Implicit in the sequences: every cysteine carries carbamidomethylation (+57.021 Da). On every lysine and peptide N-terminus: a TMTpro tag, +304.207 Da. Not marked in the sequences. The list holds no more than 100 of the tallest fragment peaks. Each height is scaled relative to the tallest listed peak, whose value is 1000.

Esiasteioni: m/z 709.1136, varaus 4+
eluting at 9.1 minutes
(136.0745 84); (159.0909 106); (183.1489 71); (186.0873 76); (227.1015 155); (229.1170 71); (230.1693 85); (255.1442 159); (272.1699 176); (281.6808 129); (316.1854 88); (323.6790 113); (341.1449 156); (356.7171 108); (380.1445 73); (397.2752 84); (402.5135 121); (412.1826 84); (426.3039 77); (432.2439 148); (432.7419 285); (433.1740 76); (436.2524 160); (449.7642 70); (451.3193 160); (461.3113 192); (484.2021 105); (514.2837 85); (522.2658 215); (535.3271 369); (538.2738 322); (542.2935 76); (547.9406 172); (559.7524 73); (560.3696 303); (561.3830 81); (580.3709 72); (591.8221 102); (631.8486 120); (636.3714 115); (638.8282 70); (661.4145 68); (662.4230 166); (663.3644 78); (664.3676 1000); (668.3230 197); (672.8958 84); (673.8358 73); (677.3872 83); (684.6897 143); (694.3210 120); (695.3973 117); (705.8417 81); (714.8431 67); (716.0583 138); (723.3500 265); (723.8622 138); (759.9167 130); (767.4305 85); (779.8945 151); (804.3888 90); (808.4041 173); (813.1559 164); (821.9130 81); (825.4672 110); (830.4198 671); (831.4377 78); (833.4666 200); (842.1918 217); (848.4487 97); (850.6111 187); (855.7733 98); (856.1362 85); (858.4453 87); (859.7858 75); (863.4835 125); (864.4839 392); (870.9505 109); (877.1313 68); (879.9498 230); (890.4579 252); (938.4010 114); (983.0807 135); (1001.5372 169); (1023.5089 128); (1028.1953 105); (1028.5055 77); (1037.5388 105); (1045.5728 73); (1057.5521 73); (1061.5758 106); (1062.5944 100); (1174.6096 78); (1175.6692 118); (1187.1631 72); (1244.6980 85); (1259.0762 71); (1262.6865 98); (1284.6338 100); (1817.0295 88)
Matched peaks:
136.0745 imm Y
255.1442 y2-NH3
272.1699 y2
316.1854 int(TIT)
341.1449 int(PEN)
412.1826 int(PENA)
436.2524 b1
522.2658 y4
535.3271 b2
636.3714 a3
664.3676 b3
714.8431 y12-NH3²⁺
723.3500 y12²⁺
779.8945 y13²⁺
821.9130 y14-NH3²⁺
830.4198 y14²⁺
870.9505 y15-H2O²⁺
879.9498 y15²⁺
890.4579 b5
1028.5055 y18-NH3²⁺
1174.6096 b8
Putative peptide: MVEPENAVTITPLRPEDDYSPR
Posterior probability: 0.90
Not ruled out: none
Molecular formula: C117[13C]7H198N30[15N]2O41S
Error: -1.3 ppm
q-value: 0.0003
From protein: Protein scribble homolog (SCRIB, Q14160)
Residues: 816-837
Taxon: Homo sapiens
Residues the ladder does not order: P4-E5, N6-A7, T11-D18, Y19-S20, P21-R22

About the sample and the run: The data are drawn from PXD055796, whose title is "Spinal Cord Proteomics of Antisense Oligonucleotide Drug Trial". The biological source of the sample is Homo sapiens. The sample: run type: fraction series; material: spinal cord tissue; extract: high-pH reversed-phase peptide fraction; fraction: 62. Digestion protease: trypsin. Instrument used: Orbitrap Astral. Fragmentation used: HCD.